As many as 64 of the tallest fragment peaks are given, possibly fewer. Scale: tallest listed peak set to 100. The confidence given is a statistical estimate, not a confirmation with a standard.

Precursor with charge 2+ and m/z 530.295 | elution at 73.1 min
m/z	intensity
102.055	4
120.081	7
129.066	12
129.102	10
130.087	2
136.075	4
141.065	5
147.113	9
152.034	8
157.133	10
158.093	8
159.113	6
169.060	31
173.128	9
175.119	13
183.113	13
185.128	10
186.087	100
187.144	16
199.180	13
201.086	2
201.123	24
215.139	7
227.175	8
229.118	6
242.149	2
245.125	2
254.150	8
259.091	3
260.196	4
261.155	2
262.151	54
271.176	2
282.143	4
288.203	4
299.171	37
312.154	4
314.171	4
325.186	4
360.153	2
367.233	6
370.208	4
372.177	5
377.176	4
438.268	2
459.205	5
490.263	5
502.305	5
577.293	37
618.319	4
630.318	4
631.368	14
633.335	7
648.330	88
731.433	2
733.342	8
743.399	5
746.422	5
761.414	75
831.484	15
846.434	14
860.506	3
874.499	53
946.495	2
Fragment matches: 157.133 internal LA-CO; 158.093 a2; 169.060 b2-NH3; 173.128 internal SL-CO; 175.119 y1; 183.113 internal SL-H2O; 185.128 internal LA; 186.087 b2; 199.180 internal LL-CO; 201.123 internal SL; 227.175 internal LL; 229.118 internal LD; 242.149 internal QL; 245.125 y2-NH3; 262.151 y2; 271.176 a3; 282.143 b3-NH3; 299.171 b3; 360.153 y3-NH3; 377.176 y3; 490.263 y4; 577.293 y5; 630.318 y6-H2O; 648.330 y6; 743.399 y7-H2O; 761.414 y7; 874.499 y8
Putative peptide: GQLLASLDSR
Match confidence: confident
Mods: none
Backbone bonds with an ion: 8 of 9
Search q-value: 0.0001
Observed mass: 1058.575 Da
Order not fixed by the main ion series: G1-Q2

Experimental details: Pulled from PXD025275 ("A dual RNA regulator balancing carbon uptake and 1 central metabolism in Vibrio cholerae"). The sample originates from Vibrio cholerae O1 biovar El Tor str. N16961. Anti-FLAG co-immunoprecipitation from mid-log LB cultures; SP3 cleanup, reduction, alkylation, trypsin digestion; nanoLC on Acclaim PepMap C18 (50 cm) coupled to Q Exactive Plus; Proteome Discoverer SequestHT search. Recorded for this sample: material: cell lysate immunoprecipitate; genotype: wild type with empty vector control; treatment: anti-FLAG pull-down; medium: LB; time: mid-log phase. The digestion used trypsin. Recorded with HCD fragmentation (instrument: Q Exactive Plus).